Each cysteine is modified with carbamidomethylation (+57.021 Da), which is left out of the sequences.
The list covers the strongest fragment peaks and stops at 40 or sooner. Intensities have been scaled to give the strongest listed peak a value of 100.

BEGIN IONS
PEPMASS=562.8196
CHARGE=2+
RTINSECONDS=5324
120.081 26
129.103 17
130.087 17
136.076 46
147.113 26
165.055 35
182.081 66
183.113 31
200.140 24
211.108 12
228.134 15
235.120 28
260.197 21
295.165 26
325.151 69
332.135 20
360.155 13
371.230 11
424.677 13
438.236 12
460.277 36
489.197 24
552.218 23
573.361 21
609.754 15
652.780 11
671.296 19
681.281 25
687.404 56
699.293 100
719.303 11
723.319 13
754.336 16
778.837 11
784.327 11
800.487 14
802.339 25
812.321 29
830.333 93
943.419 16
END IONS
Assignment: (-17.03)-QVNLNIAEIK
Confidence: very strong, 99%
Calculated mass: 1123.6237 Da | Precursor mass error: +0.8 ppm | Explained intensity: 31% | Protein: Small ribosomal subunit protein uS3 (rpsC, Q2RFQ3) | Protein positions: 97-106 | Precursor neutral mass: 1123.625 Da | Residues whose order the peaks leave open: Q1-V2, A7-E8
Fragment assignments: y1-H2O (129.103), y1-NH3 (130.087), y1 (147.113), a2 (183.113), b2 (211.108), y2 (260.197), b3 (325.151), y3-H2O (371.230), b4 (438.236), y4 (460.277), y5 (573.361), y6 (687.404), y7 (800.487)

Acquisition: Sample: Moorella thermoacetica ATCC 39073. Sample details: strain: ATCC 39073. Digestion protease: trypsin. Fragmentation was carried out by HCD, with Orbitrap Fusion Lumos as the instrument.